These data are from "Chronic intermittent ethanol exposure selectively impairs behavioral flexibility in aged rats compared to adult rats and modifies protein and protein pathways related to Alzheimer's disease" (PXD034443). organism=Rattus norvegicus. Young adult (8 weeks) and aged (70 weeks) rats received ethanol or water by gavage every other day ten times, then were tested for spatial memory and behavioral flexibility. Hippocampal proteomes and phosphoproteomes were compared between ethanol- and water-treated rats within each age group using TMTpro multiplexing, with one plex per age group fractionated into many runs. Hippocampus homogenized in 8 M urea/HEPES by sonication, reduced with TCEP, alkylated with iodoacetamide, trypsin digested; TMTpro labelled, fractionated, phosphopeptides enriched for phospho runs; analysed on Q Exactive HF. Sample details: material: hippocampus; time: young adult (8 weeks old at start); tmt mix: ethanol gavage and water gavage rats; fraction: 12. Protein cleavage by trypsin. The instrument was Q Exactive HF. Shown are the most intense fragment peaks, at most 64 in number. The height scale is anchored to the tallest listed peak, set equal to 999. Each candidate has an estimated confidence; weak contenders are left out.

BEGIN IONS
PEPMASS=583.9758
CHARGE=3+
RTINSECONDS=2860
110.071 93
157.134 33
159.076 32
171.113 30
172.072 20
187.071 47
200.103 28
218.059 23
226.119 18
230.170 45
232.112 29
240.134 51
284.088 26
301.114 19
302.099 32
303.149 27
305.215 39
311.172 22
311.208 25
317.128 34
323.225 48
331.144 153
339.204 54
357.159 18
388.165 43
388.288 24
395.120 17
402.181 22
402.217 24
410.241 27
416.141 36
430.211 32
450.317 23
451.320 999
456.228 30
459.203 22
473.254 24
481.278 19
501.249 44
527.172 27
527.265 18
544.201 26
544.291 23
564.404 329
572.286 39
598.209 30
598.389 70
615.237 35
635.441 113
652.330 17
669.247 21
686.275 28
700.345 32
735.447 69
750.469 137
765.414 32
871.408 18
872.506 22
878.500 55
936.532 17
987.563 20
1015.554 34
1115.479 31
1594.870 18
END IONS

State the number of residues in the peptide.
The peptide is 14 residues long.

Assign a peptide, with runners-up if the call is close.
LGC[Carbamidomethyl]VAAQNGEDAIK[TMTpro] [99%]

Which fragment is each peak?
451.320 y1+, 564.404 y2+, 635.441 y3+, 750.469 y4+, 936.532 y6+, 171.113 b2+, 331.144 b3+, 430.211 b4+, 501.249 b5+, 572.286 b6+, 700.345 b7+, 871.408 b9+, 1115.479 b11+, 303.149 a3+, 402.217 a4+, 473.254 a5+, 544.291 a6+, 159.076 int GE-CO, 172.072 int NG, 187.071 int GE, 200.103 int AQ, 218.059 int GC[Carbamidomethyl], 284.088 int GED-H2O, 301.114 int NGE, 302.099 int GED, 317.128 int GC[Carbamidomethyl]V, 388.165 int GC[Carbamidomethyl]VA, 402.181 int C[Carbamidomethyl]VAA, 416.141 int NGED, 305.215 tag ion